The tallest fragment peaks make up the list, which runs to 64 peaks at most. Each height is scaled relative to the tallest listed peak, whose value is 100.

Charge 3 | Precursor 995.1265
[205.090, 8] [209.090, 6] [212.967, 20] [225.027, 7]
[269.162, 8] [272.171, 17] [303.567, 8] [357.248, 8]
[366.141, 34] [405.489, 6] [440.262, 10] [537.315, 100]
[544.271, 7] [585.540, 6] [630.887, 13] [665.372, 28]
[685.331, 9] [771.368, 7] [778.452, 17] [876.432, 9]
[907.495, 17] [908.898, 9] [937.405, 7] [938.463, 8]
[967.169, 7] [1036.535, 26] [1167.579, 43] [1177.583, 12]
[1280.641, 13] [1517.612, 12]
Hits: {"VNKEEEADENETEWLMEEIQPPAPR": "fairly high, 90%"}
Theoretical neutral mass: 2982.3553 Da | Intensity explained: 59% | Bonds covered: 9 of 24 | Residues the ladder does not order: V1-E13, W14-L15, P22-A23, P24-R25
Peak labels: 272.171: y2 | 440.262: y4 | 537.315: y5 | 269.162: y5(2+) | 665.372: y6 | 778.452: y7 | 907.495: y8 | 1036.535: y9 | 1167.579: y10 | 1517.612: b13 | 908.898: b15(2+)

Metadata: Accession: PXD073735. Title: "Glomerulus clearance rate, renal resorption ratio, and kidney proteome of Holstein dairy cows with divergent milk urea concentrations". Species sampled: Bos taurus. Sample details: strain: German Holstein; material: kidney cortex and medulla; medium: total mixed ration, 15% crude protein. Digestion protease: trypsin. MS instrument: Q Exactive HF.